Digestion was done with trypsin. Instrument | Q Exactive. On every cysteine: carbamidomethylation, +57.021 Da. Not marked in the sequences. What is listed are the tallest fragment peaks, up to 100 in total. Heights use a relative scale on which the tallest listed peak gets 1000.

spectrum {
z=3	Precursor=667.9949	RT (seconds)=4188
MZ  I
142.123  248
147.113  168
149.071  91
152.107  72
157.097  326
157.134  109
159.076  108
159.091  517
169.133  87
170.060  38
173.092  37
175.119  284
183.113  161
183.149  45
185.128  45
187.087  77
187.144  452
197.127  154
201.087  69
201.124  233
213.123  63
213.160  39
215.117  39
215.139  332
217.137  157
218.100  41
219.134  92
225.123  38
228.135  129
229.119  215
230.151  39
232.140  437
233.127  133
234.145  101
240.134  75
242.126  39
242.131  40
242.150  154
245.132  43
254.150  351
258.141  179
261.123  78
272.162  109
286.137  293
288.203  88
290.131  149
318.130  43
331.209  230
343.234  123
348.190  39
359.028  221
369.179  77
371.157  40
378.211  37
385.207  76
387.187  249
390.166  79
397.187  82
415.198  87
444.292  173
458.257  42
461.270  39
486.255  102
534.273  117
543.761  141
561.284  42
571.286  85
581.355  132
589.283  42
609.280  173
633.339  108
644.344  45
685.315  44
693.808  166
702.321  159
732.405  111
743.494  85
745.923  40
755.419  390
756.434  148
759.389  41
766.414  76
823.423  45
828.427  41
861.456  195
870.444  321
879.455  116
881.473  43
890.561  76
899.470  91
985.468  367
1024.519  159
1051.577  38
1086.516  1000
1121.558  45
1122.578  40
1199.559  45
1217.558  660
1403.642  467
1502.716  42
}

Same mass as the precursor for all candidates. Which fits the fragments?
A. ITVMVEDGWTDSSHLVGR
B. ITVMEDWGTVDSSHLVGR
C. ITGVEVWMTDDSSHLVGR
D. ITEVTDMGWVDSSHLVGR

Answer: C
Matched b and y ions: 10 for A, 9 for B, 18 for C and 9 for D.

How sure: 0.99
Peaks accounted for: [(175.119, "y1"), (232.140, "y2"), (331.209, "y3"), (444.292, "y4"), (581.355, "y5"), (755.419, "y7"), (378.211, "y7 2+"), (870.444, "y8"), (985.468, "y9"), (1086.516, "y10"), (543.761, "y10 2+"), (1217.558, "y11"), (609.280, "y11 2+"), (1403.642, "y12"), (702.321, "y12 2+"), (1502.716, "y13"), (215.139, "b2"), (272.162, "b3"), (215.117, "y2-NH3"), (693.808, "y12-NH3 2+"), (197.127, "b2-H2O"), (254.150, "b3-H2O"), (187.144, "a2"), (157.097, "GV internal"), (159.076, "TG internal"), (201.124, "VE-CO internal"), (213.160, "LV internal"), (229.119, "VE internal"), (286.137, "GVE internal"), (290.131, "WM-CO internal"), (318.130, "WM internal"), (385.207, "GVEV internal"), (387.187, "TGVE internal"), (397.187, "EVW-H2O internal"), (415.198, "EVW internal"), (159.091, "imm W")]